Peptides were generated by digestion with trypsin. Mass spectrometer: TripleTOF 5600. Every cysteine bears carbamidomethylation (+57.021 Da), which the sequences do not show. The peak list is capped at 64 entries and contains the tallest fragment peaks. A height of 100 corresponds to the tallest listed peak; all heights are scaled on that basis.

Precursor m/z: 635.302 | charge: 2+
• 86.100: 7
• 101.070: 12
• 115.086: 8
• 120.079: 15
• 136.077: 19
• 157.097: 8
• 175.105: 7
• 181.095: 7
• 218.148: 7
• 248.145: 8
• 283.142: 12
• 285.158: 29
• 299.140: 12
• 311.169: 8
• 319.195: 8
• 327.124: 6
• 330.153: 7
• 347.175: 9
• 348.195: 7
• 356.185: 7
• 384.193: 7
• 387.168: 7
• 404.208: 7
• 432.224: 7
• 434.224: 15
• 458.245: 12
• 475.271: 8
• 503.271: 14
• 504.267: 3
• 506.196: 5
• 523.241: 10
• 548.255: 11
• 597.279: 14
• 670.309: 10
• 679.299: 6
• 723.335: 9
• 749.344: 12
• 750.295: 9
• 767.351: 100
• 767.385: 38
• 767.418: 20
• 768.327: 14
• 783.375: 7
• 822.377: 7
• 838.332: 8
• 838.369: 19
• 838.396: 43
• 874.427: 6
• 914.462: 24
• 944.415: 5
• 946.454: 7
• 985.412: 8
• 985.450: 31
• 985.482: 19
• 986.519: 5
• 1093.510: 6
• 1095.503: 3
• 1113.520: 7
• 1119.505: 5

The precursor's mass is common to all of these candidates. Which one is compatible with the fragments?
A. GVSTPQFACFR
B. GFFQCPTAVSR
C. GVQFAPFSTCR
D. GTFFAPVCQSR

C.

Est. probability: 0.99
Fragment annotation:
y6	767.351
y7	838.396
y8	985.450
b3	285.158
immonium F	120.079
b5	503.271
y6-H2O	749.344
immonium Q	101.070
y9-H2O^2	548.255
y4	523.241
y5	670.309
internal-QFA	347.175
a5	475.271
b2	157.097
b4	432.224
y9	1113.520
y4-NH3	506.196
b10	1095.503